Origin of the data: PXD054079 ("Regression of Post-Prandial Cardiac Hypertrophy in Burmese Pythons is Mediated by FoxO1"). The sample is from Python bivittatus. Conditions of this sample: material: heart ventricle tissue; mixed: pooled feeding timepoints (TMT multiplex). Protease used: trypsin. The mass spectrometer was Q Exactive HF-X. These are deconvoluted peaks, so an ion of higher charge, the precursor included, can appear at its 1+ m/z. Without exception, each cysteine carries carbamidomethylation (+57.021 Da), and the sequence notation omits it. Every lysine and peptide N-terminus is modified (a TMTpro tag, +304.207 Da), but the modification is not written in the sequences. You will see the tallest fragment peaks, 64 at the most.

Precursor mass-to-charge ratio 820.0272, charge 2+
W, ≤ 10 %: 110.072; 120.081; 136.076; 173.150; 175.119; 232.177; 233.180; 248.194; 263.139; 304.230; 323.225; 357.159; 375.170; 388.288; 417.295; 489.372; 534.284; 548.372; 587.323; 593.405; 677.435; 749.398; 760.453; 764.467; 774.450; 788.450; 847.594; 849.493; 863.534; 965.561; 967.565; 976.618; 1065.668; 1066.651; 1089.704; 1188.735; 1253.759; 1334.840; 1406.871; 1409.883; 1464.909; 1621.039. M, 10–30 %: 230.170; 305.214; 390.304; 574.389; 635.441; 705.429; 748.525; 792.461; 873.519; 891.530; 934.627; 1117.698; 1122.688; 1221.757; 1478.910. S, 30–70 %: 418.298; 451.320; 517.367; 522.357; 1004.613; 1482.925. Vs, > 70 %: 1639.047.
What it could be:
1) LVGMSVLLAK (prob. 99%)
Modifications: only the fixed ones
Precursor mass error: -0.1 ppm
Bonds covered: 9 of 9
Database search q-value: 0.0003
Species: Python bivittatus
Explained peaks: intact tag = 305.214 | internal-VGMS = 375.170 | a1 = 390.304 | b1 = 418.298 | y1 = 451.320 | a2 = 489.372 | b2 = 517.367 | y2 = 522.357 | b3 = 574.389 | y3 = 635.441 | a4 = 677.435 | b4 = 705.429 | y4 = 748.525 | a5 = 764.467 | b5-H2O = 774.450 | b5 = 792.461 | y5 = 847.594 | a6 = 863.534 | b6-H2O = 873.519 | b6 = 891.530 | y6 = 934.627 | a7 = 976.618 | b7 = 1004.613 | y7 = 1065.668 | a8 = 1089.704 | b8 = 1117.698 | y8 = 1122.688 | b9 = 1188.735 | y9 = 1221.757 | prec = 1639.047